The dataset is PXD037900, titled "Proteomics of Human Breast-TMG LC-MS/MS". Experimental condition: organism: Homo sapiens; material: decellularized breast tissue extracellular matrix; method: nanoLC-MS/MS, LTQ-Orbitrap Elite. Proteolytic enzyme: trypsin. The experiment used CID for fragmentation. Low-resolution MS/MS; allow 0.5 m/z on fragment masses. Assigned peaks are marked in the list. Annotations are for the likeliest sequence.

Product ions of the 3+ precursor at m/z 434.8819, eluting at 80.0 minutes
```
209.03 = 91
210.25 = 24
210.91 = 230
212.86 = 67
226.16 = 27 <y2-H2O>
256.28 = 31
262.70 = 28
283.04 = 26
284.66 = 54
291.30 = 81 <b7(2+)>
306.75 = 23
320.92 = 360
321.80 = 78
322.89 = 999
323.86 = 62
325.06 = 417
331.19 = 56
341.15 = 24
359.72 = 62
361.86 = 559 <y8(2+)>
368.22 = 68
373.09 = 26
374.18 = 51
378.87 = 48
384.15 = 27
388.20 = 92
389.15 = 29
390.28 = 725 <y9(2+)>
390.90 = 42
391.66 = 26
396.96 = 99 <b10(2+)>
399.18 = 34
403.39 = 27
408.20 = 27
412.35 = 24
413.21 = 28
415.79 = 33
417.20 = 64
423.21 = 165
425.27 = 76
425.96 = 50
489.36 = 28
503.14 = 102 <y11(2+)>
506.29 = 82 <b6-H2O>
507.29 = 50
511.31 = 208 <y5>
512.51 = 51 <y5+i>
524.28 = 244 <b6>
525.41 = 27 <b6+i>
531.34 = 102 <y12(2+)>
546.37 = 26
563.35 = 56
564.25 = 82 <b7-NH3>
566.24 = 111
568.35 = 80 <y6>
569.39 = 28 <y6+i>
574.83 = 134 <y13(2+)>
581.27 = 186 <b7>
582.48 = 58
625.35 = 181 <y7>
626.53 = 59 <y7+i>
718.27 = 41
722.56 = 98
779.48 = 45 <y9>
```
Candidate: GPSGPQGPGGPP[+15.9949]GPK
Posterior probability: 0.35
Other candidates: other, 0.65